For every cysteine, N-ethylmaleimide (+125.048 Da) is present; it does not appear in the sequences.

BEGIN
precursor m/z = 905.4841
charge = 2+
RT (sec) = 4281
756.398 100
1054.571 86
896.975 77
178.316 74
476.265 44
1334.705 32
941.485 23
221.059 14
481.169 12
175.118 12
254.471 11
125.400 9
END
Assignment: RTGNIVDIPVGPDMLGR (probable, 90%)
Elemental formula: C77H132N24O24S
Error: -1.7 ppm
Neutral mass: 1808.954 Da
Stretches of unproven order: R1-D7, P9-D13, M14-G16
Peak labels:
- 175.12: y1
- 476.27: y4
- 756.40: b7
- 896.98: p-NH3^2
- 941.49: y9
- 1054.57: y10
- 1334.71: b13

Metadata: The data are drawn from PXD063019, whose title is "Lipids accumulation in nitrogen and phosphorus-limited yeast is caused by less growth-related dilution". Organisms in this study: Yarrowia lipolytica and Rhodotorula toruloides. Protease for the digest: trypsin. Dissociation method: HCD.